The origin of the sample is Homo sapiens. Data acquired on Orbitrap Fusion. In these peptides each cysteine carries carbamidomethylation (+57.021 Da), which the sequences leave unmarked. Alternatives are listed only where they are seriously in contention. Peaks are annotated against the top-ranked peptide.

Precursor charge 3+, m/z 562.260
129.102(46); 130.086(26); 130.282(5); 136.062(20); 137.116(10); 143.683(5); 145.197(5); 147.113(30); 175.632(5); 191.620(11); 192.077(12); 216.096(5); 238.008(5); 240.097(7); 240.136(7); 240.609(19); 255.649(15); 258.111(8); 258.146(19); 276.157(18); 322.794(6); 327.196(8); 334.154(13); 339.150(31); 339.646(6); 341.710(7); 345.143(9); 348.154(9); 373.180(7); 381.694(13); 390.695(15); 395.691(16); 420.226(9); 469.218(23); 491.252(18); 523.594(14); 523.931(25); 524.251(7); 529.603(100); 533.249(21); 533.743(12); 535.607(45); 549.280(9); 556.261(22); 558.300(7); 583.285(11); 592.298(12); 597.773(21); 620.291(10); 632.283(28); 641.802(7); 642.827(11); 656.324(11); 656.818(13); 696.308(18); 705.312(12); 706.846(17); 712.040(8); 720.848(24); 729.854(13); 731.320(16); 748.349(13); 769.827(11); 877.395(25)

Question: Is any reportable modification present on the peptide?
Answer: Yes, record phosphorylation on S3.

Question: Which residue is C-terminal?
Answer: Lysine, i.e. K.

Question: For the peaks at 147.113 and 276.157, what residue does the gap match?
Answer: Difference 129.044, in line with glutamate (E) (residue mass 129.043).

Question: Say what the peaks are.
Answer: 529.603 is prec-H3PO4(3+), 129.102 is y1-H2O, 339.150 is b5-H2O(2+), 147.113 is y1, 632.283 is b10-H2O(2+), 130.086 is y1-NH3, 877.395 is y7, 720.848 is b12-H3PO4(2+), 469.218 is b7(2+), 556.261 is prec-H2O(3+), 597.773 is b9(2+), 533.249 is b8(2+), 240.609 is b3(2+), 258.146 is y2-H2O, 696.308 is b11-H2O(2+), 491.252 is y4, 276.157 is y2, 731.320 is y6-NH3, 395.691 is b6-H2O(2+), 255.649 is b4-H3PO4(2+), 748.349 is y6, 656.818 is b11-H3PO4(2+)+i, 592.298 is b10-H3PO4(2+), 533.743 is b8(2+)+i, 705.312 is b11(2+), 656.324 is b11-H3PO4(2+), 191.620 is b3-H3PO4(2+), 769.827 is b12(2+), 620.291 is y5, 420.226 is b7-H3PO4(2+), 345.143 is int. QES, 348.154 is b5(2+), 258.111 is int. EQ, 524.251 is b8-H2O(2+), 240.097 is int. EQ-H2O, 339.646 is b5-NH3(2+), 216.096 is int. QS

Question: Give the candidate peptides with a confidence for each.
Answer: RRS[+79.9663]QSIEQESQEK (prob. 90%); RRSQS[+79.9663]IEQESQEK (prob. 5%)